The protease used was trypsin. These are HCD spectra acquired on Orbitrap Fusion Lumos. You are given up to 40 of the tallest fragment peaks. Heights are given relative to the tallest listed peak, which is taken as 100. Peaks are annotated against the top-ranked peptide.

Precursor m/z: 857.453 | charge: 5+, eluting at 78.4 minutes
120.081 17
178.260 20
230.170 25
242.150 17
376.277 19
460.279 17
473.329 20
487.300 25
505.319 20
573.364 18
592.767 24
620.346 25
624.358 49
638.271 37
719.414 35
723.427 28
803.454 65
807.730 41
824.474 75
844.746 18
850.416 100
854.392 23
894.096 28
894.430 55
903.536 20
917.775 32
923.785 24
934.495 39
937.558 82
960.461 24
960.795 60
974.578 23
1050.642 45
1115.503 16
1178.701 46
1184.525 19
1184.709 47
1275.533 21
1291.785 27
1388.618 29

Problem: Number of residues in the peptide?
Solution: Number of residues: 32.

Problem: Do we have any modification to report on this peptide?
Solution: Yes. What should be reported: a TMT 6/10/11-plex tag on the N-terminus and a TMT 6/10/11-plex tag on K11.

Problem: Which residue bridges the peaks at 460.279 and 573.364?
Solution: Observed 113.085, residue mass 113.084, matched to leucine or isoleucine (L/I).

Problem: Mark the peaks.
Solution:
ion	m/z
y4	487.300
y5	624.358
y6	723.427
y7	824.474
y8	937.558
y9	1050.642
y10	1178.701
y11	1291.785
b2	460.279
b3	573.364
b5	803.454
b6	934.495
b16(3+)	807.730
b17(3+)	850.416
b18(3+)	894.096
b19(3+)	917.775
b20(3+)	960.461
internal QI	242.150
cleaved tag	230.170
b18(3+) isotope	894.430
b20(3+) isotope	960.795

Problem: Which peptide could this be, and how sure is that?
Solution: [TMT6plex]-MVLTEMPYHSK[TMT6plex]EEEEEQMAQILQILTVHAQLR, probability 0.99